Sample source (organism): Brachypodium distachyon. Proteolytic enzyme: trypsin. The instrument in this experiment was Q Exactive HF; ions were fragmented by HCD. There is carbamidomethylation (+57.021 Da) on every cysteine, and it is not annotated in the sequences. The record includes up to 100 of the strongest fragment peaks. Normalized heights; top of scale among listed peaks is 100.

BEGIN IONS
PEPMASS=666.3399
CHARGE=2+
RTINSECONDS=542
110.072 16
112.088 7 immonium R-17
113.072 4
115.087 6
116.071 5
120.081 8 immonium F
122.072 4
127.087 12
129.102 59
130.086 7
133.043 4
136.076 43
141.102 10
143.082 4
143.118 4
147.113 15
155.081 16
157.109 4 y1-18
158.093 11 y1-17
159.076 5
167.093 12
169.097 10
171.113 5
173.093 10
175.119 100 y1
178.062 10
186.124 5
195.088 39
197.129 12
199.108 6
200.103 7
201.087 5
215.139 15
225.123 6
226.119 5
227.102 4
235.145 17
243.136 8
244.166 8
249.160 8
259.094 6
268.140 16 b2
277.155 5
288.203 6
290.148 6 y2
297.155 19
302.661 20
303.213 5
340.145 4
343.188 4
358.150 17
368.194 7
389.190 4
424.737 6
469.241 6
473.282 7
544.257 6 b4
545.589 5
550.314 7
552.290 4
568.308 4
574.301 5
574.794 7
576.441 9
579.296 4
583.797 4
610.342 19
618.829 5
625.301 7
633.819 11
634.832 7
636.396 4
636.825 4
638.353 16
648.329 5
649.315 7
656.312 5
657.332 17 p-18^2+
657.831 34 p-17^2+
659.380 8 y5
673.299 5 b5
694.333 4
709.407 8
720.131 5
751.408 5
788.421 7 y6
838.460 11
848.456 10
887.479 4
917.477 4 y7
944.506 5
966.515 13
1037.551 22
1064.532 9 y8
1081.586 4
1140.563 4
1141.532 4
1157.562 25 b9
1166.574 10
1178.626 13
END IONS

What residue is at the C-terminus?
Arginine, written R.

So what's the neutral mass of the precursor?
Computed: 1330.665 Da. Method: (m/z − 1.00728) × 2.

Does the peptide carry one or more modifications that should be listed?
Yes. On the peptide: cyclisation to pyroglutamate on the N-terminus.

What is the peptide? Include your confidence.
[Gln->pyro-Glu]-QRFEEQLKDR
Estimated confidence: 99%

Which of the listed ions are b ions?
b2, b4, b5 and b9.

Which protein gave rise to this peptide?
Lysine--tRNA ligase (LOC100844748, I1GQJ1), residues 531 to 540.

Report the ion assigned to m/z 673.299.
The signal at m/z 673.299 corresponds to b5, namely the first 5 residues (QRFEE), charge 1+.

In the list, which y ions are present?
y1, y2, y5, y6, y7 and y8.